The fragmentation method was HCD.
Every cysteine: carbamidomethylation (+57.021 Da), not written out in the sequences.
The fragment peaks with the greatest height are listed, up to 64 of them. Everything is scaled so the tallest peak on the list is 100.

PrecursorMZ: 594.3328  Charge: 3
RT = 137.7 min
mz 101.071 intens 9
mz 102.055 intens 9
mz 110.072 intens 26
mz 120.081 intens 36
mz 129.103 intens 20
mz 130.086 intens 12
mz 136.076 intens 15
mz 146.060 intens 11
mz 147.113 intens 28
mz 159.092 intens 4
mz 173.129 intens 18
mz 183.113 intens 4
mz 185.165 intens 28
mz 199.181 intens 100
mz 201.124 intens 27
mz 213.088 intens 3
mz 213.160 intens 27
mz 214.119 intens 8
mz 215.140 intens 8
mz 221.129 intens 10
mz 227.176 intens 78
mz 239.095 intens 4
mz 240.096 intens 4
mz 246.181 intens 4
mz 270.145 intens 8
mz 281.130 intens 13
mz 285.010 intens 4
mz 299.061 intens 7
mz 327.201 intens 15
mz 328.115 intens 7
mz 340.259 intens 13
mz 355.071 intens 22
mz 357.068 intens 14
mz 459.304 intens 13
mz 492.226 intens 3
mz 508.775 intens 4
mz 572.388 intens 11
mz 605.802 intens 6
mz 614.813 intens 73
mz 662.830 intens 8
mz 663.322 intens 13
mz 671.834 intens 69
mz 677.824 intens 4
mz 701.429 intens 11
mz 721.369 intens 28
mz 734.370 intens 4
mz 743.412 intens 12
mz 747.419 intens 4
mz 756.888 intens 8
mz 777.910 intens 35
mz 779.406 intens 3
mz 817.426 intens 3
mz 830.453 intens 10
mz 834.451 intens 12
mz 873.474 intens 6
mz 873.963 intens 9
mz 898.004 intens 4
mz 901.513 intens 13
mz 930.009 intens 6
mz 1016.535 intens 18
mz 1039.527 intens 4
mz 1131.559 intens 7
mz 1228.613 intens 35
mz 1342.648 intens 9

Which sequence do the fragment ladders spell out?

The 3+ precursor at m/z 594.3328 corresponds to a neutral mass of 1779.977 Da.

The y series is read from the C-terminus and starts from water plus a proton (19.018):
y1 147.113: +128.095 = K
y2 246.181: +99.068 = V
y4 459.304: +213.123 = a gap that may be G + R, or N + V (this step gives no order)
y5 572.388: +113.084 = L/I
y6 701.429: +129.041 = E
y8 901.513: +200.084 = a gap that may be A + E (this step gives no order)
y9 1016.535: +115.022 = D
y10 1131.559: +115.024 = D
y11 1228.613: +97.054 = P
y12 1342.648: +114.035 = N
Intact peptide (MH+) less the final y ion: 438.34 = a gap of unknown composition

b ladder, read from the N-terminal end, beginning with a proton (1.007):
b2 227.176: +226.169 = possibly L/I + L/I
b3 340.259: +113.083 = L/I

b 340.259 plus y 1342.648 differs from the neutral mass plus two protons by 99.08 = V

Together the steps give (226.169 Da)LVNPDD(200.084 Da)EL(213.123 Da)VK, with each open stretch written as its mass. Mass does not tell L from I, so L stands for either.

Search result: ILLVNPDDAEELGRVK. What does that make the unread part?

226.169 Da is IL, whose residues add up to 226.168.
200.084 Da is AE, whose residues add up to 200.080.
213.123 Da is GR, whose residues add up to 213.123.
The whole peptide comes to 1779.973 Da, against 1779.977 measured.

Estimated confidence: 99%
Fragment matches: y1 (147.113), y2 (246.181), y4 (459.304), y5 (572.388), y6 (701.429), y8 (901.513), y9 (1016.535), y9^2+ (508.775), y10 (1131.559), y11 (1228.613), y11^2+ (614.813), y12 (1342.648), y12^2+ (671.834), y13^2+ (721.369), y14^2+ (777.910), y15^2+ (834.451), b2 (227.176), b3 (340.259), y1-18 (129.103), y1-17 (130.086), y11-18^2+ (605.802), y12-18^2+ (662.830), y12-17^2+ (663.322), a2 (199.181), LV-28 internal (185.165), PD internal (213.088), LV internal (213.160), VN internal (214.119), LVN internal (327.201), PDD internal (328.115), Imm-E (102.055)